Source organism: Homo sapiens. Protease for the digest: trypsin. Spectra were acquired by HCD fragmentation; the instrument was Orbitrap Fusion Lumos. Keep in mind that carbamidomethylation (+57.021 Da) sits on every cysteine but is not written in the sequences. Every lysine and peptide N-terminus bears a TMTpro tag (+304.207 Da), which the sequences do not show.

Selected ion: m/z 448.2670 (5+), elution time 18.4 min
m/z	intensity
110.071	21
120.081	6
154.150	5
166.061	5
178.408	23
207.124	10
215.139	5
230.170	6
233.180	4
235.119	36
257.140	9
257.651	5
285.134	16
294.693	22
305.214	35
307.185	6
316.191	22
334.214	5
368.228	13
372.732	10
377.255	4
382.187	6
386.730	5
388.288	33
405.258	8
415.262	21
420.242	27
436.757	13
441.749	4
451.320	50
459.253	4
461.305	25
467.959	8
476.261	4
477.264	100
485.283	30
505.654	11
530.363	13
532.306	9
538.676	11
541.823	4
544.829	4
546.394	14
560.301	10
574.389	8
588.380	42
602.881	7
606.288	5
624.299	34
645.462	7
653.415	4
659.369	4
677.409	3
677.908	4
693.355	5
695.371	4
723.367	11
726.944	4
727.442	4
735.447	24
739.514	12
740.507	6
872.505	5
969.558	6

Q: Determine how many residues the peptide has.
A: A total of 11 residues.

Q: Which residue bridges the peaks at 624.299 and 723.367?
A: The interval measures 99.068 and matches valine (V), residue mass 99.068.

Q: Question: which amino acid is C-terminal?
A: That is lysine (K).

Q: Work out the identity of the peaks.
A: 451.320 y1 +K, 588.380 y2 +H, 294.693 y2²⁺, 735.447 y3 +F, 368.228 y3²⁺, 872.505 y4 +H, 436.757 y4²⁺, 969.558 y5 +P, 485.283 y5²⁺, 467.959 y6³⁺ +K, 505.654 y7³⁺ +L, 538.676 y8³⁺ +V, 420.242 b1 +N(deam), 477.264 b2 +G, 624.299 b3 +M(ox), 723.367 b4 +V, 459.253 b2-H2O, 560.301 b3-CH4SO, 606.288 b3-H2O, 659.369 b4-CH4SO, 695.371 a4, 207.124 internal PH-CO, 235.119 internal PH, 257.140 internal HF-CO, 285.134 internal HF, 382.187 internal PHF, 530.363 internal KP, 546.394 internal LK, 645.462 internal VLK, 110.071 imm H, 120.081 imm F, 305.214 cleaved tag

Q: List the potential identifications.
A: N(deam)GM(ox)VLKPHFHK [near certain]

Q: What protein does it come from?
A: Large ribosomal subunit protein eL13 (RPL13, P26373), residues 6 to 16.

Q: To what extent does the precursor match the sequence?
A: The expected m/z is 448.2667, making the error +0.6 ppm.